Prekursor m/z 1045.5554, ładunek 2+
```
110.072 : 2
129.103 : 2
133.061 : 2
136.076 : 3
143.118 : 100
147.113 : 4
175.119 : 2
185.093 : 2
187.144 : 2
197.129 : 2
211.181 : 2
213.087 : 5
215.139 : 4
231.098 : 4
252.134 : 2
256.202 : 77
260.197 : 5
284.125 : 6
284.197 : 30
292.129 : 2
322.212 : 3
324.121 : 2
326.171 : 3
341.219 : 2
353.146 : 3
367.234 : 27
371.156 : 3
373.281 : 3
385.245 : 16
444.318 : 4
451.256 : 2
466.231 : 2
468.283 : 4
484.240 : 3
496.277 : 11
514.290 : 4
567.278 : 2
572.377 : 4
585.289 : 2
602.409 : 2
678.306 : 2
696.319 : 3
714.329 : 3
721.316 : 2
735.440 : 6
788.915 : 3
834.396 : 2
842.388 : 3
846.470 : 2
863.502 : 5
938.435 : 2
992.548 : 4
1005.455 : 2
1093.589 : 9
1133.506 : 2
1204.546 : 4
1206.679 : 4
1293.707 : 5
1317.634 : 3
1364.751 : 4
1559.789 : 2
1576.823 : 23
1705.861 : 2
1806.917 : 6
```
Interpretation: [Carbamidomethyl]-ILTEPDASLTEQYQALLK 70% / another sequence or form 30%
Observed mass: 2089.096 Da
Ions assigned: 143.118 [a1+] | 256.202 [a2+] | 284.197 [b2+] | 367.234 [b3-H2O+] | 1576.823 [y14+] | 385.245 [b3+] | 496.277 [b4-H2O+] | 1093.589 [y9+] | 1806.917 [y16+] | 735.440 [y6+] | 284.125 [int. PDA] | 213.087 [int. PD] | 1293.707 [y11+] | 863.502 [y7+] | 260.197 [y2+] | 444.318 [y4+] | 1364.751 [y12+] | 147.113 [y1+] | 215.139 [int. LT] | 514.290 [b4+] | 992.548 [y8+] | 572.377 [y5+] | 1206.679 [y10+] | 231.098 [int. TE] | 788.915 [y14++] | 373.281 [y3+] | 371.156 [int. PDAS] | 136.076 [Imm-Y] | 484.240 [int. PDASL] | 197.129 [int. LT-H2O] | 129.103 [y1-H2O+] | 585.289 [int. PDASLT] | 1559.789 [y14-NH3+] | 846.470 [y7-NH3+] | 185.093 [int. PD-CO] | 187.144 [int. LT-CO] | 292.129 [int. QY] | 1705.861 [y15+]

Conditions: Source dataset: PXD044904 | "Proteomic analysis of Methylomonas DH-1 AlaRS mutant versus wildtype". The sample analysed here came from Methylomonas sp. Conditions of this sample: strain: DH-1; material: cells; medium: nitrate mineral salts medium with 20% methane. Digest: trypsin. Acquired on Q Exactive Plus with HCD.